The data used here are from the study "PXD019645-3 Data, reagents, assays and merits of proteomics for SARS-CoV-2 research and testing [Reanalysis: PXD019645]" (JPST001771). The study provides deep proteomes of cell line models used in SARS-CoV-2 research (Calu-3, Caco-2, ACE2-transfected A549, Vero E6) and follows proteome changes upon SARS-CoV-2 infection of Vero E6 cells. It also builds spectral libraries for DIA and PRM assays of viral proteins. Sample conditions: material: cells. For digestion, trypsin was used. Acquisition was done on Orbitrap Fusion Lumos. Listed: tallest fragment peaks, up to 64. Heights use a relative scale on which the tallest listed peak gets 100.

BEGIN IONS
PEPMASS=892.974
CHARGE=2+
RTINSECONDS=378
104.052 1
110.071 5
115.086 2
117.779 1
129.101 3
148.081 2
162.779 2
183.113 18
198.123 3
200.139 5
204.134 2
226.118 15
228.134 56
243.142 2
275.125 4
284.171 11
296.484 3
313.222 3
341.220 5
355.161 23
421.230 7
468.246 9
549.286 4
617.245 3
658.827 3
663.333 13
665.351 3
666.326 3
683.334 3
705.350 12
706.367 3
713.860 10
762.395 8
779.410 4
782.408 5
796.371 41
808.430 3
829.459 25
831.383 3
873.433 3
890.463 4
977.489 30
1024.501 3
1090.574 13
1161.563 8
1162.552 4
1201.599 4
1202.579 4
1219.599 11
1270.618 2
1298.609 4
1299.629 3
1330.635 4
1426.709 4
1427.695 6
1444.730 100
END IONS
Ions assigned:
| m/z | ion |
|---|---|
| 284.171 | y2 |
| 421.230 | y3 |
| 549.286 | y4 |
| 663.333 | y5 |
| 762.395 | y6 |
| 890.463 | y7 |
| 977.489 | y8 |
| 1090.574 | y9 |
| 1219.599 | y10 |
| 1444.730 | y12 |
| 779.410 | y13++ |
| 228.134 | b3 |
| 341.220 | b4 |
| 129.101 | y1-H2O |
| 873.433 | y7-NH3 |
| 1201.599 | y10-H2O |
| 1202.579 | y10-NH3 |
| 1330.635 | y11-NH3 |
| 1426.709 | y12-H2O |
| 1427.695 | y12-NH3 |
| 713.860 | y12-H2O++ |
| 200.139 | a3 |
| 313.222 | a4 |
| 198.123 | int. PQ-CO |
| 226.118 | int. PQ |
| 275.125 | int. HH |
| 355.161 | int. PQE |
| 468.246 | int. LPQE |
| 683.334 | int. PQEISQ |
| 110.071 | immonium H |
Call: GAVLPQEISQVNQHHK (confidence 99%)
PTMs: none
Observed mass: 1783.933 Da
Order taken from the database: G1-V3, P5-Q6, H15-K16